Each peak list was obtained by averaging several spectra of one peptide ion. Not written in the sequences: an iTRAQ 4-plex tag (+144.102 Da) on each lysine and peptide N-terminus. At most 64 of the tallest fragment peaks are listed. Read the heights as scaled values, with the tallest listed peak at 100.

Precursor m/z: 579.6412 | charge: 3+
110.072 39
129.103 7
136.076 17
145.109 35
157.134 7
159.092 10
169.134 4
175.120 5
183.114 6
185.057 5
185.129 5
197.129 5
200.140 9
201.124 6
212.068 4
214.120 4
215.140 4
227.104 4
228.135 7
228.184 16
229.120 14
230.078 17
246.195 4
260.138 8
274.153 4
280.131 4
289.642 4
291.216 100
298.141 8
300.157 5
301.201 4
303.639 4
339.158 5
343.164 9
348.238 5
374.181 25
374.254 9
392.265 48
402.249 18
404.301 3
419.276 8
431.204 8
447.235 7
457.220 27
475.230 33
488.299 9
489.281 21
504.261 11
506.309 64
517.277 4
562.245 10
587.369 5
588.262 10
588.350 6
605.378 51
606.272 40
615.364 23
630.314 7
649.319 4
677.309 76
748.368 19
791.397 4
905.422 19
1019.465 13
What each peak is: y1 +K 291.216, y2 +T 392.265, y3 +N 506.309, y4 +V 605.378, b1 +D 260.138, b2 +N 374.181, b3 +T 475.230, b4 +M 606.272, b5 +A 677.309, b7 +ID 905.422, b8 +N 1019.465, y2-H2O 374.254, y3-H2O 488.299, y3-NH3 489.281, y4-H2O 587.369, y4-NH3 588.350, b3-H2O 457.220, b4-H2O 588.262, a3 447.235, a5 649.319, internal AI-CO 157.134, internal AI 185.129, internal NI-CO 200.140, internal ID-CO 201.124, internal VN 214.120, internal NI 228.135, internal ID 229.120, internal DN 230.078, internal AID 300.157, internal IDN 343.164, internal MAID 431.204, intact tag 145.109
First choice: DNTMAIDNIVNTK (0.99)
Mods: only the fixed ones
Backbone bonds with an ion: 11 of 12

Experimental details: This sample is of Plasmodium falciparum origin. Peptides were fragmented with HCD.